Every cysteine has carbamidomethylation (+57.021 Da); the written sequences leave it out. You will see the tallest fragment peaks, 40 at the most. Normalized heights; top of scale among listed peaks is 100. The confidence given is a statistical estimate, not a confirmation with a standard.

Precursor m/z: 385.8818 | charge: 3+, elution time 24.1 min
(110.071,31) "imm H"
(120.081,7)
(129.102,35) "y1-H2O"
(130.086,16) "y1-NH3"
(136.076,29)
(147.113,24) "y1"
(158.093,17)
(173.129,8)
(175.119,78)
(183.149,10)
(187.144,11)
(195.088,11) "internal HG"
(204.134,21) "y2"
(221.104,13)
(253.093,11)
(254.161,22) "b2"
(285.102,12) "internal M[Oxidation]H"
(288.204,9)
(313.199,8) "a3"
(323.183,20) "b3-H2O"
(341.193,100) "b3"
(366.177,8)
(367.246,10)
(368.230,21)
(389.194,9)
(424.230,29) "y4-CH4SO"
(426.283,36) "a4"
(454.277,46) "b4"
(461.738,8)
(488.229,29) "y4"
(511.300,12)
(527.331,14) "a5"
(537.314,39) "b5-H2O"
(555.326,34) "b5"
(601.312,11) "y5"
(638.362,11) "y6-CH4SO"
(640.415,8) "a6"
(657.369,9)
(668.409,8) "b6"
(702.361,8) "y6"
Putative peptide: RPSLTIM[Oxidation]HGK (99%)
Chemical formula: C49H86N16O14S
Theoretical neutral mass: 1154.6230 Da
Precursor mass error: +0.5 ppm
Source protein: Syntaxin-binding protein 5-like (STXBP5L, Q9Y2K9)
Precursor neutral mass: 1154.624 Da
Residues whose order the peaks leave open: R1-P2, M7-H8

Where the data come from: Source species: Homo sapiens. The sample: clinical group: histologically normal; time: adult; material: frontal cortex; extract: SDS-PAGE gel protein fractionation; method: gel fractionation, LTQ Orbitrap Elite; fraction: 07. Digestion protease: trypsin. Fragmentation | HCD.